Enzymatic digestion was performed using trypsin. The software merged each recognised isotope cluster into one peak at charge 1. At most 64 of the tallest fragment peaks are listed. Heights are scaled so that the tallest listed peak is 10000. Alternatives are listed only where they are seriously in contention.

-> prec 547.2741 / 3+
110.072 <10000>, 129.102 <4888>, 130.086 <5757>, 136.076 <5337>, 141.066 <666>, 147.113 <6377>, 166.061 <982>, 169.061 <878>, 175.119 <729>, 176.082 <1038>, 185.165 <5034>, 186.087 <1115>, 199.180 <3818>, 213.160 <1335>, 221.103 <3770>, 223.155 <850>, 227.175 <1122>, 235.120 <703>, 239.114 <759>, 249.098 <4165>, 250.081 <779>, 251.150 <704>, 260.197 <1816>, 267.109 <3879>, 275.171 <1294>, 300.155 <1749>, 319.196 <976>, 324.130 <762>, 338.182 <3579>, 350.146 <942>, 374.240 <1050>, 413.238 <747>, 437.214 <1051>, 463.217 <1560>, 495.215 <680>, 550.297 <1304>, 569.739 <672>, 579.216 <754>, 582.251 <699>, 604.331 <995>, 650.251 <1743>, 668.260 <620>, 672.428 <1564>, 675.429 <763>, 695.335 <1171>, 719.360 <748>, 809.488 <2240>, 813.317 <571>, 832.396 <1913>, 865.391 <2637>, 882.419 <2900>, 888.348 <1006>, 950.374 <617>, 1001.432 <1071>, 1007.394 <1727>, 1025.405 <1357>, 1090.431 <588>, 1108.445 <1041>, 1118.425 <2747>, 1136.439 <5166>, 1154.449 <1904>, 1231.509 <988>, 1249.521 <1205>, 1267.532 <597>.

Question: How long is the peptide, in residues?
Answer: Its length is 14 residues.

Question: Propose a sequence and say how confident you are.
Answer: EHTDNAYHGELLIK (prob. 0.99)

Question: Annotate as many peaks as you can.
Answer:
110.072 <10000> imm(H), 129.102 <4888> y1-H2O, 130.086 <5757> y1-NH3, 136.076 <5337> imm(Y), 141.066 <666> unassigned, 147.113 <6377> y1, 166.061 <982> unassigned, 169.061 <878> unassigned, 175.119 <729> unassigned, 176.082 <1038> unassigned, 185.165 <5034> unassigned, 186.087 <1115> NA internal, 199.180 <3818> LL-CO internal, 213.160 <1335> unassigned, 221.103 <3770> unassigned, 223.155 <850> unassigned, 227.175 <1122> LL internal, 235.120 <703> unassigned, 239.114 <759> a2, 249.098 <4165> b2-H2O, 250.081 <779> unassigned, 251.150 <704> unassigned, 260.197 <1816> y2, 267.109 <3879> b2, 275.171 <1294> unassigned, 300.155 <1749> GEL internal, 319.196 <976> unassigned, 324.130 <762> HGE internal, 338.182 <3579> unassigned, 350.146 <942> b3-H2O, 374.240 <1050> unassigned, 413.238 <747> GELL internal, 437.214 <1051> HGEL internal, 463.217 <1560> unassigned, 495.215 <680> unassigned, 550.297 <1304> unassigned, 569.739 <672> unassigned, 579.216 <754> b5-H2O, 582.251 <699> unassigned, 604.331 <995> unassigned, 650.251 <1743> b6-H2O, 668.260 <620> b6, 672.428 <1564> y6, 675.429 <763> unassigned, 695.335 <1171> unassigned, 719.360 <748> unassigned, 809.488 <2240> y7, 813.317 <571> b7-H2O, 832.396 <1913> unassigned, 865.391 <2637> unassigned, 882.419 <2900> unassigned, 888.348 <1006> unassigned, 950.374 <617> b8-H2O, 1001.432 <1071> unassigned, 1007.394 <1727> b9-H2O, 1025.405 <1357> b9, 1090.431 <588> unassigned, 1108.445 <1041> unassigned, 1118.425 <2747> unassigned, 1136.439 <5166> b10-H2O, 1154.449 <1904> b10, 1231.509 <988> unassigned, 1249.521 <1205> b11-H2O, 1267.532 <597> b11.

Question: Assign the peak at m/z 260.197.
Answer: At m/z 260.197 the ion is y2, which denotes the last 2 residues (IK), charge 1+.

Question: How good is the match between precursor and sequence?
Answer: Error +0.2 ppm vs. calculated m/z 547.2740.

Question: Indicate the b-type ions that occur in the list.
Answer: b2, b6, b9, b10 and b11.

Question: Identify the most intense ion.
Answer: The ion imm(H) gives the peak at m/z 110.072; it corresponds to the immonium ion of histidine.